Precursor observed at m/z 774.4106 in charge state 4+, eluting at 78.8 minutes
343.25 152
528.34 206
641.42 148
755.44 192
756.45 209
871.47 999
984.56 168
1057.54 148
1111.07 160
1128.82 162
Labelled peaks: y7 755.44 | b1 +(tmt)-I 343.25 | b3 +QG 528.34 | b4 +L 641.42 | b5 +D 756.45 | b6 +D 871.47 | b7 +I 984.56
Proposed peptides:
* (tmt)-IQGLDDITGEALIQQEDDRPEALVAR | probable, 90%
Theoretical neutral mass: 3093.6145 Da | Source protein: Adenylate kinase 4, mitochondrial (ak4, Q6NUY0) | Position in protein: 144-169 | Taxon: Danio rerio | Observed mass: 3093.613 Da | Order not shown by the fragments: Q2-G3, T8-R19, P20-R26

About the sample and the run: The analysed material came from Danio rerio. Zebrafish were exposed for 21 days to the aromatase inhibitor fadrozole at 0, 0.1, 1 and 10 µg/L in a fish short-term reproduction assay to link aromatase inhibition with reproductive effects. Liver and gonad proteomes of each sex were quantified by TMT-6plex, with the dose groups and replicates pooled into one multiplexed run per tissue. Recorded for this sample: material: testis; time: 21 days exposure. Enzyme: trypsin. Instrument: Q Exactive.